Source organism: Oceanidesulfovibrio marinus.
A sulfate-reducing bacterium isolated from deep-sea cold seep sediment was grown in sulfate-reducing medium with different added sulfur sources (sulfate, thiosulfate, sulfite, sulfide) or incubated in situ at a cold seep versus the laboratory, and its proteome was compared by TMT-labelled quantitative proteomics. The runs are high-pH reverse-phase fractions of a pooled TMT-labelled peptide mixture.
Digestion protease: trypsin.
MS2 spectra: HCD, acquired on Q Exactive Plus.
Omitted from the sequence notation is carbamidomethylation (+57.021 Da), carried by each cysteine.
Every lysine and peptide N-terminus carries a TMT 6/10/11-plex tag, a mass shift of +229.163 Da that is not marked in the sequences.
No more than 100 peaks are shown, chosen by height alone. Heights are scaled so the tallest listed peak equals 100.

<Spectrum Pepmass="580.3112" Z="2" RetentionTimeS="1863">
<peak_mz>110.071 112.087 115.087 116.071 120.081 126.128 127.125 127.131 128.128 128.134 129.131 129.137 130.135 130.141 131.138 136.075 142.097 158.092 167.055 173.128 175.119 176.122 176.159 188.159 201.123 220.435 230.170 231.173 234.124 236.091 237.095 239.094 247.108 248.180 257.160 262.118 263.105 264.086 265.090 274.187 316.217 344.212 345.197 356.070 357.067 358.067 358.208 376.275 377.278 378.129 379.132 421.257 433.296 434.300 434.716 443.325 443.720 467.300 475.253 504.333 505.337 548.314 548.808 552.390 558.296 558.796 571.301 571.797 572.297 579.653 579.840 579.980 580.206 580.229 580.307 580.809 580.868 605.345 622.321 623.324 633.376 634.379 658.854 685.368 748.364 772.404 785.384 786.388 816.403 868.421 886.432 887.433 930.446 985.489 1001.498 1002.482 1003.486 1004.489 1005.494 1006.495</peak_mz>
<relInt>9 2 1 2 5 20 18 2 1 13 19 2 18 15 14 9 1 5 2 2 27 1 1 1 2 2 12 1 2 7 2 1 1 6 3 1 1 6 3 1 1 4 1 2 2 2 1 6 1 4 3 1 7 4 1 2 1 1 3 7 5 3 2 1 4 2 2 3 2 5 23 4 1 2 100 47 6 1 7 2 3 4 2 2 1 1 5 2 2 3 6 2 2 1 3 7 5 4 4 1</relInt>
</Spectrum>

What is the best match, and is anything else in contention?
#1 NMFYTVR | 0.99

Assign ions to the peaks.
175.12 is y1, 274.19 is y2, 685.37 is y5, 816.40 is y6, 344.21 is b1, 475.25 is b2, 622.32 is b3, 785.38 is b4, 886.43 is b5, 158.09 is y1-NH3, 257.16 is y2-NH3, 358.21 is y3-NH3, 868.42 is b5-H2O, 316.22 is a1, 571.30 is parent-H2O 2+, 571.80 is parent-NH3 2+, 580.31 is parent 2+, 112.09 is imm R-NH3, 120.08 is imm F, 136.08 is imm Y, 230.17 is cleaved tag, 126.13 is reporter, 127.13 is reporter, 127.13 is reporter, 128.13 is reporter, 128.13 is reporter, 129.13 is reporter, 129.14 is reporter, 130.14 is reporter, 130.14 is reporter, 131.14 is reporter, 176.12 is y1 isotope, 231.17 is cleaved tag isotope, 572.30 is parent-NH3 2+ isotope, 580.81 is parent 2+ isotope, 623.32 is b3 isotope, 786.39 is b4 isotope, 887.43 is b5 isotope

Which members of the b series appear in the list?
b1, b2, b3, b4 and b5.